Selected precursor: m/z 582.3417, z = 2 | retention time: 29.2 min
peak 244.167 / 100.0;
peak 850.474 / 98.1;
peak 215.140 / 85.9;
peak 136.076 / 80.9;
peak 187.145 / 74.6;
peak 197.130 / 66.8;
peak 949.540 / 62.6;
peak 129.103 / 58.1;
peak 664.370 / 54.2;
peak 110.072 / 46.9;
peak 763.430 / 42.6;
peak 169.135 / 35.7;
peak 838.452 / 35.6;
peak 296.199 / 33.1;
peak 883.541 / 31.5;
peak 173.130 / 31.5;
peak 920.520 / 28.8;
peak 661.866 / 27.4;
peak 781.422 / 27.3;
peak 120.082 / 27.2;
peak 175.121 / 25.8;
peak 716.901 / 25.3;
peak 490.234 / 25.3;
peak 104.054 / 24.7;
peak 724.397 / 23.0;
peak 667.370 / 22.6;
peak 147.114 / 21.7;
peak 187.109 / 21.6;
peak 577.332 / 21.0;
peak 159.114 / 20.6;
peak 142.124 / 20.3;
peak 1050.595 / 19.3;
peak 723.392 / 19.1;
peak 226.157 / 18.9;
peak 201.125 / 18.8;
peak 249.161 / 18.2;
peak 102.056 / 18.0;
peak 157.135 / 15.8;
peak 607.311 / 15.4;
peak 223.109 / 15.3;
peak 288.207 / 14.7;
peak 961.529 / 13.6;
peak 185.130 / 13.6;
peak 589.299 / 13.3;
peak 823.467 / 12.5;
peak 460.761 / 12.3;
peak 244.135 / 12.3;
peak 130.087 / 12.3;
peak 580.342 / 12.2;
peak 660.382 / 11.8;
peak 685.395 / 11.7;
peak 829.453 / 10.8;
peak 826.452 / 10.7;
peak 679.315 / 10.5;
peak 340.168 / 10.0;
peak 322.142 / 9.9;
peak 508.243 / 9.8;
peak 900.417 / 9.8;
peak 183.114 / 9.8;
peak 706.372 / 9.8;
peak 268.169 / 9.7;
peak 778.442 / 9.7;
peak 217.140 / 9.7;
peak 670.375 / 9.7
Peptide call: LTVSVSSFVPK [99%]
Modifications: none
Monoisotopic mass: 1162.6598 Da
Order not shown by the fragments: S7-V9
Peak labels:
peak 244.167 / 100.0 "y2";
peak 850.474 / 98.1 "y8";
peak 215.140 / 85.9 "b2";
peak 136.076 / 80.9 "none";
peak 187.145 / 74.6 "a2";
peak 197.130 / 66.8 "b2-H2O";
peak 949.540 / 62.6 "y9";
peak 129.103 / 58.1 "y1-H2O";
peak 664.370 / 54.2 "y6";
peak 110.072 / 46.9 "none";
peak 763.430 / 42.6 "y7";
peak 169.135 / 35.7 "none";
peak 838.452 / 35.6 "none";
peak 296.199 / 33.1 "b3-H2O";
peak 883.541 / 31.5 "none";
peak 173.130 / 31.5 "int. TV-CO";
peak 920.520 / 28.8 "b9";
peak 661.866 / 27.4 "none";
peak 781.422 / 27.3 "none";
peak 120.082 / 27.2 "Imm-F";
peak 175.121 / 25.8 "none";
peak 716.901 / 25.3 "none";
peak 490.234 / 25.3 "none";
peak 104.054 / 24.7 "none";
peak 724.397 / 23.0 "none";
peak 667.370 / 22.6 "none";
peak 147.114 / 21.7 "y1";
peak 187.109 / 21.6 "int. VS";
peak 577.332 / 21.0 "y5";
peak 159.114 / 20.6 "int. VS-CO";
peak 142.124 / 20.3 "none";
peak 1050.595 / 19.3 "y10";
peak 723.392 / 19.1 "none";
peak 226.157 / 18.9 "y2-H2O";
peak 201.125 / 18.8 "int. TV";
peak 249.161 / 18.2 "none";
peak 102.056 / 18.0 "none";
peak 157.135 / 15.8 "none";
peak 607.311 / 15.4 "none";
peak 223.109 / 15.3 "none";
peak 288.207 / 14.7 "none";
peak 961.529 / 13.6 "none";
peak 185.130 / 13.6 "none";
peak 589.299 / 13.3 "none";
peak 823.467 / 12.5 "none";
peak 460.761 / 12.3 "none";
peak 244.135 / 12.3 "none";
peak 130.087 / 12.3 "y1-NH3";
peak 580.342 / 12.2 "none";
peak 660.382 / 11.8 "none";
peak 685.395 / 11.7 "none";
peak 829.453 / 10.8 "none";
peak 826.452 / 10.7 "none";
peak 679.315 / 10.5 "none";
peak 340.168 / 10.0 "none";
peak 322.142 / 9.9 "int. SSF";
peak 508.243 / 9.8 "none";
peak 900.417 / 9.8 "none";
peak 183.114 / 9.8 "int. TV-H2O";
peak 706.372 / 9.8 "none";
peak 268.169 / 9.7 "none";
peak 778.442 / 9.7 "none";
peak 217.140 / 9.7 "none";
peak 670.375 / 9.7 "none"

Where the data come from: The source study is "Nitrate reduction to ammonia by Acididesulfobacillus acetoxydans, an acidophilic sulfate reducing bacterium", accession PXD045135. The sample was obtained from Acididesulfobacillus acetoxydans. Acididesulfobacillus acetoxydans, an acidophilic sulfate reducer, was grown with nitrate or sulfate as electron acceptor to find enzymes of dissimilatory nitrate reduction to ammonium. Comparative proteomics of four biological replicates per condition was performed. Experimental condition: strain: DSM 29876; material: cells; medium: anoxic basal medium with glycerol and yeast extract; time: mid-exponential phase; treatment: nitrate as electron acceptor (20 mM nitrate). The peptides result from digestion with trypsin. Data were collected with HCD fragmentation on Orbitrap Exploris 480.